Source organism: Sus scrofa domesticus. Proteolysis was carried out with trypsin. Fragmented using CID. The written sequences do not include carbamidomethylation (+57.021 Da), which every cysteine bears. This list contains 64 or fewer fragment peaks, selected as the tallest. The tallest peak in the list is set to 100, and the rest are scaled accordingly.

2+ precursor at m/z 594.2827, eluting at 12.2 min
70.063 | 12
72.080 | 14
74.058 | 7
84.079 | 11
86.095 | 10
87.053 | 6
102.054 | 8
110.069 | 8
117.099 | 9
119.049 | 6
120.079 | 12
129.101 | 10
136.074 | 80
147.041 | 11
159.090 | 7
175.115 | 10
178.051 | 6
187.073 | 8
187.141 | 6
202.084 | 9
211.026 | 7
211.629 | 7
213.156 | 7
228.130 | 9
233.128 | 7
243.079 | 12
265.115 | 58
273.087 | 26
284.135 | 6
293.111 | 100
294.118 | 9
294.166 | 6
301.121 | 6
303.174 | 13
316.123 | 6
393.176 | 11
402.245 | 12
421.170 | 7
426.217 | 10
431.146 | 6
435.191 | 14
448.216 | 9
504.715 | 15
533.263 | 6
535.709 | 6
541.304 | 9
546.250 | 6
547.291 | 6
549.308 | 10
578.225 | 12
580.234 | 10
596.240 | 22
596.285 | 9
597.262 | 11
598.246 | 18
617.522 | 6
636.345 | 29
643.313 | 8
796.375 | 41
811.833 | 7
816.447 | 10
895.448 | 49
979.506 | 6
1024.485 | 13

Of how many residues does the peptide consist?
9 residues.

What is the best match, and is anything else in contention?
YEVCSFVQR
Probability: 99%

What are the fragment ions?
immonium V	72.08
immonium E	102.05
immonium F	120.08
immonium Y	136.07
a2	265.12
b2	293.11
y2	303.17
y3	402.25
y4	549.31
y5	636.35
y6	796.38
y7	895.45
y8	1024.49

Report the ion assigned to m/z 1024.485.
Ion: y8. m/z: 1024.485. Corresponds to the last 8 residues (EVCSFVQR), charge 1+.

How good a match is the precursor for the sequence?
Since the calculated m/z is 594.2793, the error works out to +5.7 ppm.

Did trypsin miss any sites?
The peptide contains none.